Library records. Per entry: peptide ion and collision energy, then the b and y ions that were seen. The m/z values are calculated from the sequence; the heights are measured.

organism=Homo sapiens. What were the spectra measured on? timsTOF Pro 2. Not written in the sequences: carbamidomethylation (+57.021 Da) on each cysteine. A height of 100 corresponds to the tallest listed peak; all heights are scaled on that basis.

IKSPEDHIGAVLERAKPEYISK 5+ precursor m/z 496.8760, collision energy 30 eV
<pre>
234.145,97 (y2)
329.218,81 (b3)
347.229,100 (y3)
368.697,37 (y6²⁺)
639.335,76 (y5)
667.377,63 (y11²⁺)
695.372,60 (b13²⁺)
716.912,67 (y12²⁺)
736.388,92 (y6)
780.941,78 (y14²⁺)
807.400,43 (b7)
837.483,77 (y15²⁺)
963.526,55 (y17²⁺)
1028.047,31 (y18²⁺)
1333.747,56 (y11)
</pre>

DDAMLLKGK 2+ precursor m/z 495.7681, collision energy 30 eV
<pre>
231.061,34 (b2)
302.098,34 (b3)
332.229,35 (y3)
433.139,38 (b4)
445.313,63 (y4)
546.223,17 (b5)
558.397,100 (y5)
659.307,19 (b6)
689.438,37 (y6)
760.475,51 (y7)
844.423,17 (b8)
875.502,35 (y8)
</pre>

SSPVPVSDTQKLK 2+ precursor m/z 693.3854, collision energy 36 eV
<pre>
272.124,99 (b3)
371.193,78 (b4)
617.398,39 (y5)
819.457,100 (y7)
918.525,66 (y8)
1015.578,72 (y9)
1114.647,21 (y10)
</pre>

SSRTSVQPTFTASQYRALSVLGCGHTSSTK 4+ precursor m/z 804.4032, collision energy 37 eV
<pre>
422.225,63 (y4)
618.321,54 (b6)
709.359,53 (y14²⁺)
739.865,81 (b14²⁺)
746.379,63 (b7)
932.970,57 (y17²⁺)
934.405,68 (y9)
944.480,65 (b9)
976.486,100 (y18²⁺)
1012.005,77 (y19²⁺)
1062.529,82 (y20²⁺)
1136.063,57 (y21²⁺)
1235.113,56 (y23²⁺)
</pre>

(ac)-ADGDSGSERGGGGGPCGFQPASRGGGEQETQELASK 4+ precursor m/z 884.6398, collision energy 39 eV
<pre>
229.082,69 (b2)
401.130,58 (b4)
488.162,53 (b5)
544.716,65 (b12²⁺)
632.216,50 (b7)
872.927,100 (y17²⁺)
1010.490,70 (y19²⁺)
1031.402,68 (b11)
1088.424,37 (b12)
1119.016,72 (y21²⁺)
1130.475,64 (b24²⁺)
1145.445,20 (b13)
1202.467,34 (b14)
</pre>

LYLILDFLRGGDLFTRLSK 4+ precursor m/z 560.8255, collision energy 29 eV
<pre>
277.155,67 (b2)
390.239,30 (b3)
432.769,100 (y7²⁺)
490.282,65 (y8²⁺)
681.896,49 (y12²⁺)
731.434,36 (b6)
755.430,33 (y13²⁺)
812.944,49 (y14²⁺)
869.482,42 (b15²⁺)
869.486,44 (y15²⁺)
926.028,30 (y16²⁺)
</pre>

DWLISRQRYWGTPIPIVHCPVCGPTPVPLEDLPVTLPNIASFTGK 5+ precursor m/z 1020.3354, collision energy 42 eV
<pre>
467.753,63 (y9²⁺)
610.320,55 (y6)
672.880,100 (y13²⁺)
729.422,66 (y14²⁺)
934.499,58 (y9)
935.492,12 (b15²⁺)
1041.568,61 (b17²⁺)
1148.631,22 (y11)
1190.113,47 (b19²⁺)
1247.699,75 (y12)
1344.752,52 (y13)
</pre>

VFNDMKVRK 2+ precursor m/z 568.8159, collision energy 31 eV
<pre>
247.144,32 (b2)
303.214,24 (y2)
402.282,34 (y3)
476.214,36 (b4)
530.377,25 (y4)
607.254,9 (b5)
661.418,54 (y5)
735.349,30 (b6)
776.445,53 (y6)
890.488,100 (y7)
1037.556,24 (y8)
</pre>

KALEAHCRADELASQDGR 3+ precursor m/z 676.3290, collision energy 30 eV
<pre>
475.226,44 (y4)
562.258,51 (y5)
576.783,9 (b10²⁺)
609.297,63 (y11²⁺)
633.295,39 (y6)
697.846,74 (b12²⁺)
776.880,52 (b14²⁺)
793.360,39 (y14²⁺)
840.910,52 (b15²⁺)
875.422,15 (y8)
898.423,95 (b16²⁺)
926.934,100 (b17²⁺)
949.942,76 (y17²⁺)
</pre>

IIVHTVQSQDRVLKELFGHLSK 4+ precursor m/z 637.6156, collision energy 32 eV
<pre>
227.175,43 (b2)
234.145,100 (y2)
347.229,77 (y3)
401.235,76 (y7²⁺)
463.303,58 (b4)
541.309,79 (y5)
639.352,39 (b11²⁺)
663.419,66 (b6)
688.378,55 (y6)
688.886,43 (b12²⁺)
745.428,77 (b13²⁺)
801.462,30 (y7)
809.475,47 (b14²⁺)
930.504,48 (y8)
943.018,56 (y16²⁺)
992.552,27 (y17²⁺)
1043.076,59 (y18²⁺)
</pre>

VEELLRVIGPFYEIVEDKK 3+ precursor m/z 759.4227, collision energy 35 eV
<pre>
229.118,73 (b2)
275.208,71 (y2)
358.161,69 (b3)
618.346,61 (y5)
627.366,82 (b11²⁺)
662.843,100 (y11²⁺)
708.898,79 (b12²⁺)
731.430,68 (y6)
740.430,56 (b6)
768.919,64 (y13²⁺)
773.419,55 (b13²⁺)
860.472,33 (y7)
944.017,41 (b16²⁺)
952.583,53 (b8)
1009.604,51 (b9)
1023.536,47 (y8)
1024.575,35 (y17²⁺)
1089.096,55 (y18²⁺)
1324.678,32 (y11)
1536.831,63 (y13)
1545.831,27 (b13)
</pre>

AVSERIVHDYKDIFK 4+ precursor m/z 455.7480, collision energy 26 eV
<pre>
294.181,68 (y2)
407.229,96 (y6²⁺)
407.265,100 (y3)
522.292,39 (y4)
582.806,48 (y9²⁺)
650.387,29 (y5)
656.373,47 (b6)
813.451,57 (y6)
837.436,59 (b14²⁺)
928.477,67 (y7)
1065.536,58 (y8)
</pre>

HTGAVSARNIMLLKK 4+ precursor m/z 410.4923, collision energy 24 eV
<pre>
239.114,33 (b2)
275.208,40 (y2)
296.135,40 (b3)
367.172,45 (b4)
388.292,17 (y3)
447.731,100 (b9²⁺)
466.241,25 (b5)
501.376,25 (y4)
504.273,76 (b10²⁺)
543.844,58 (y9²⁺)
569.793,38 (b11²⁺)
587.360,34 (y10²⁺)
632.416,25 (y5)
636.895,47 (y11²⁺)
</pre>